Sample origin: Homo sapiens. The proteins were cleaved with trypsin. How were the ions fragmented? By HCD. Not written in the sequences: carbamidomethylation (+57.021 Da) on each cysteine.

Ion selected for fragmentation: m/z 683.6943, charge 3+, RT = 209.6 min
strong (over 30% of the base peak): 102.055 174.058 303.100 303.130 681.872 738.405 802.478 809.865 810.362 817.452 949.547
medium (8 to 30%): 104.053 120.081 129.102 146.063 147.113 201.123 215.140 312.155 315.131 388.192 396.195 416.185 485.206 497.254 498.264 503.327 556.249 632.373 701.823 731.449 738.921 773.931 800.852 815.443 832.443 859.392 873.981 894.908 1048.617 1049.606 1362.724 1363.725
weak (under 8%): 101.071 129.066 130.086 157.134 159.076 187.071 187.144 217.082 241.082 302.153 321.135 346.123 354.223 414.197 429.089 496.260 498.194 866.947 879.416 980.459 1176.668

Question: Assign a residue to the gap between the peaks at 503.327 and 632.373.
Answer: Gap: 129.046 | Match: glutamate (E) | Residue mass: 129.043

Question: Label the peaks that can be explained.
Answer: 147.113 -> y1+ +K, 503.327 -> y4+ +SIR, 632.373 -> y5+ +E, 731.449 -> y6+ +V, 802.478 -> y7+ +A, 949.547 -> y8+ +F, 1048.617 -> y9+ +V, 1176.668 -> y10+ +Q, 1362.724 -> y12+ +GE, 681.872 -> y12++, 738.405 -> y13++ +I, 773.931 -> y14++ +A, 817.452 -> y15++ +S, 873.981 -> y16++ +L, 174.058 -> b1+ +(+42.01)-M, 303.100 -> b2+ +E, 416.185 -> b3+ +L, 129.102 -> y1-H2O+, 130.086 -> y1-NH3+, 485.206 -> b4-H2O+, 556.249 -> b5-H2O+, 146.063 -> a1+, 388.192 -> a3+, 159.076 -> int SA, 187.071 -> int GE, 201.123 -> int LS, 217.082 -> int ES, 315.131 -> int GEQ, 414.197 -> int GEQV, 101.071 -> Q immonium, 102.055 -> E immonium, 104.053 -> M immonium, 120.081 -> F immonium, 1363.725 -> y12+ M+1

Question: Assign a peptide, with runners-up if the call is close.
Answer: (+42.01)-MELSAIGEQVFAVESIRK
Estimated confidence: confident

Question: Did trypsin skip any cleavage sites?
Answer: n = 1; after R17.

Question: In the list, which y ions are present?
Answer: y1, y4, y5, y6, y7, y8, y9, y10, y12, y13, y14, y15 and y16.